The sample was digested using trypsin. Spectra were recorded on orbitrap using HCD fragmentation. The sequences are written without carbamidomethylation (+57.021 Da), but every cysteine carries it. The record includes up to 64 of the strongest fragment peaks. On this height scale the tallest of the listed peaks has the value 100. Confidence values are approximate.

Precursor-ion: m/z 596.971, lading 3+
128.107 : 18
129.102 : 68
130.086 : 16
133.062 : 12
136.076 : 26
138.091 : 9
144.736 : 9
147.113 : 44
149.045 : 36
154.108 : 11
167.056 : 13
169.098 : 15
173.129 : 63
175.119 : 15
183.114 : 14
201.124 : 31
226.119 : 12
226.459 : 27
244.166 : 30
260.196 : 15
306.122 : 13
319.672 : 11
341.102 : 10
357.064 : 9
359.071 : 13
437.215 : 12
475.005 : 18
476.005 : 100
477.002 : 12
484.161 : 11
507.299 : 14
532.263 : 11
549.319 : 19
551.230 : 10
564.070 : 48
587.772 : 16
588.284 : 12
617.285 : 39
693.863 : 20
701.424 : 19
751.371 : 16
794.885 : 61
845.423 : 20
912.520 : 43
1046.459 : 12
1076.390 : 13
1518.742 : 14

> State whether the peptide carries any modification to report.
Negative.

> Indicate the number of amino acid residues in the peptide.
It contains 18 residues.

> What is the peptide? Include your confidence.
VTSDSSDGKPNPASSVLK, probability 99%

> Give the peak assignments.
147.113 -> y1; 260.196 -> y2; 701.424 -> y7; 912.520 -> y9; 549.319 -> y11²⁺; 693.863 -> y14²⁺; 751.371 -> y15²⁺; 794.885 -> y16²⁺; 845.423 -> y17²⁺; 201.124 -> b2; 129.102 -> y1-H2O; 130.086 -> y1-NH3; 183.114 -> b2-H2O; 173.129 -> a2

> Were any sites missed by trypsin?
No.

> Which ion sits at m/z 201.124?
At m/z 201.124 the ion is b2, which denotes the first 2 residues (VT), charge 1+.

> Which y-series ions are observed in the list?
y1, y2, y7, y9, y11, y14, y15, y16 and y17.

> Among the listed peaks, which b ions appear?
b2.